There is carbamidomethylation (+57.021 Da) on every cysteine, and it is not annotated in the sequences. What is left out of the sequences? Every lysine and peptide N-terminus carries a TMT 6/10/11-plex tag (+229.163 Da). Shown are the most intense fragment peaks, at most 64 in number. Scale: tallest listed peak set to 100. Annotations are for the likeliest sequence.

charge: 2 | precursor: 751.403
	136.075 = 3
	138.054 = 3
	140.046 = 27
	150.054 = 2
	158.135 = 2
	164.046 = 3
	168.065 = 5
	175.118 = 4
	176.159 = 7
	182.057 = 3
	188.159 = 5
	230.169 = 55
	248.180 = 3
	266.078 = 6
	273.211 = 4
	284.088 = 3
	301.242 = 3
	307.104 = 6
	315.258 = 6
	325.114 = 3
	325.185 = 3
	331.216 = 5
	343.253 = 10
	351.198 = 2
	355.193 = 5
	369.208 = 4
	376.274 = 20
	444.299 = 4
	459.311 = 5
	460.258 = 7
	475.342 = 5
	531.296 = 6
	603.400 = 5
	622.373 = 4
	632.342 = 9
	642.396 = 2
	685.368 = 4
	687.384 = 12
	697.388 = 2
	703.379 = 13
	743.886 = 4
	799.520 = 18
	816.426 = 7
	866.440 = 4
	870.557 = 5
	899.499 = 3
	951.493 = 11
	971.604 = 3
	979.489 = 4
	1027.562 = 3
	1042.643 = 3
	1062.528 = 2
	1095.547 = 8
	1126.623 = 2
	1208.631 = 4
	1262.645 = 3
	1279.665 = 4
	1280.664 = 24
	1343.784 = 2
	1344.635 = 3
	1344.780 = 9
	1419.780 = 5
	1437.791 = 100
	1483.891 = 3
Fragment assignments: y1 +K = 376.27, b1 +L = 343.25, b2 +T = 444.30, b4 +QD = 687.38, b5 +E = 816.43, b6 +Y = 979.49, y2-64 = 459.31, y3-64 = 622.37, y5-64 = 866.44, y7-64 = 1095.55, b7-64 = 1062.53, a1 = 315.26, a6 = 951.49, Imm-Y = 136.08, tag ion = 230.17
Peptide: LTQDEYM[+15.9949]K [probable]
PTMs: oxidation on M7
Calculated mass: 1500.7900 Da
Share of listed intensity explained: 30%
Backbone bonds with an ion: 6 of 7
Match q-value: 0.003
Neutral mass: 1500.791 Da
Order not shown by the fragments: Q3-D4

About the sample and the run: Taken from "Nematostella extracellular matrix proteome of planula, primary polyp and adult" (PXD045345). The sample was obtained from Nematostella vectensis. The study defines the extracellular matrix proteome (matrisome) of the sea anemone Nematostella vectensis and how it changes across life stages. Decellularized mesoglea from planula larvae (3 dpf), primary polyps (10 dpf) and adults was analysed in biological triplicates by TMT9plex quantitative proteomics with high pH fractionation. The proteins had been digested by trypsin. The mass spectrometer was Q Exactive.